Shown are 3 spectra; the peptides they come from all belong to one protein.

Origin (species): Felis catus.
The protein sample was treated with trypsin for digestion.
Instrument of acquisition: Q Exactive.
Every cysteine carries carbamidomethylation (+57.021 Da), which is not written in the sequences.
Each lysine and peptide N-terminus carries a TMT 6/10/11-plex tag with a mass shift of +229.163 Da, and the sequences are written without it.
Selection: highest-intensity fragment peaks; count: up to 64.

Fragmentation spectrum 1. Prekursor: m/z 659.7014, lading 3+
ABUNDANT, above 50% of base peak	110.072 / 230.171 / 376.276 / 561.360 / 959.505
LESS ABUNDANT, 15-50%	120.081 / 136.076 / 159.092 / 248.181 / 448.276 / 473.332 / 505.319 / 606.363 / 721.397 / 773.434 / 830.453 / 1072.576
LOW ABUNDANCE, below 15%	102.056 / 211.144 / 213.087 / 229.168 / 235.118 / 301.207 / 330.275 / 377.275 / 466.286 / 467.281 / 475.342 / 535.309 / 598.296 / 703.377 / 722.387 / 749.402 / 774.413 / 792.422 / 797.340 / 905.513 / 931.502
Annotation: y1 = 376.276; y2 = 505.319; y3 = 606.363; y4 = 721.397; y5 = 792.422; y6 = 905.513; b1 = 301.207; b2 = 448.276; b3 = 561.360; b5 = 773.434; b6 = 830.453; b7 = 959.505; b8 = 1072.576; y4-H2O = 703.377; y5-H2O = 774.413; a7 = 931.502; LP internal = 211.144; PD internal = 213.087; E immonium = 102.056; F immonium = 120.081; tag ion = 230.171
Proposed peptide: AFLPDGEIIADTEK, firm, 99%

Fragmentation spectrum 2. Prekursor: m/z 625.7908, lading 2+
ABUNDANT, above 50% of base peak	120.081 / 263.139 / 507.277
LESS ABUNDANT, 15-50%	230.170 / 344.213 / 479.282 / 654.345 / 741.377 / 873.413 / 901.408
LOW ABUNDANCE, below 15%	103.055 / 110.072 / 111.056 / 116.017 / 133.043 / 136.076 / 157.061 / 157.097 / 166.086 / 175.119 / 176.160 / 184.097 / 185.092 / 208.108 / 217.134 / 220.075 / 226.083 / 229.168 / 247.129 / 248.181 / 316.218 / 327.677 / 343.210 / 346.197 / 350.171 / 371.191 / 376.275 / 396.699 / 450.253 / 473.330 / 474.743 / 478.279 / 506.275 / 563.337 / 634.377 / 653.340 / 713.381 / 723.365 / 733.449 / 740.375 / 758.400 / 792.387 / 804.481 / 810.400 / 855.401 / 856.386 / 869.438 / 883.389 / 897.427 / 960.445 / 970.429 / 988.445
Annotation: y1 = 166.086; y2 = 263.139; y3 = 350.171; b1 = 344.213; b2 = 507.277; b3 = 654.345; b4 = 741.377; b5 = 901.408; b6 = 988.445; b4-H2O = 723.365; b5-H2O = 883.389; b6-H2O = 970.429; a1 = 316.218; a2 = 479.282; a4 = 713.381; a5 = 873.413; a6 = 960.445; SP-CO internal = 157.097; SP internal = 185.092; F immonium = 120.081; C(cam) immonium = 133.043; Y immonium = 136.076; tag ion = 230.170
Proposed peptide: NYFSCSPF, firm, 99%

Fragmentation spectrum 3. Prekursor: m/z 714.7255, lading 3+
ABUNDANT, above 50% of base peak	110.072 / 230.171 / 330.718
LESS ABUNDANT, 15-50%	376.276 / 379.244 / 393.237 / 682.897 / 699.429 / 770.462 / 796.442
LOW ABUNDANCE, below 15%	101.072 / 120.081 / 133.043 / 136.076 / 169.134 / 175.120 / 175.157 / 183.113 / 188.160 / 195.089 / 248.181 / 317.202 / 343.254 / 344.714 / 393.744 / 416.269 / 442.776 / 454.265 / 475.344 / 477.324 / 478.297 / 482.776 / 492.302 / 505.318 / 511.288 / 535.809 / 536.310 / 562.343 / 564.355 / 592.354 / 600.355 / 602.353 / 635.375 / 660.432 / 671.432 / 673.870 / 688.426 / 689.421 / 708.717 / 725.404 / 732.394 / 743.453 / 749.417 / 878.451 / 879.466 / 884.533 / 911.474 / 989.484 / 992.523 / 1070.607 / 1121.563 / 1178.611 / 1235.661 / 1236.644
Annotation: y1 = 376.276; y2 = 505.318; y3 = 562.343; y4 = 725.404; y5 = 796.442; y6 = 911.474; y9 = 1178.611; y10 = 1235.661; b1 = 317.202; b2 = 416.269; b4 = 600.355; b5 = 699.429; b6 = 770.462; b7^2 = 454.265; b8^2 = 482.776; b9^2 = 511.288; b12^2 = 673.870; a5 = 671.432; precursor-H2O^3 = 708.717; H immonium = 110.072; Y immonium = 136.076; tag ion = 230.171
Proposed peptide: SVPSVAHGGPLN[Deamidated]AYGEK, firm, 99%

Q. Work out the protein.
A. Pregnancy zone protein-like (PZP, A0ABI7YCX2).

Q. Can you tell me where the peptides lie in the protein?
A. NYFSCSPF (81-88), AFLPDGEIIADTEK (542-555), SVPSVAHGGPLNAYGEK (624-640).

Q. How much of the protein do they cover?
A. 3% of the protein: 39 of 1485 residues.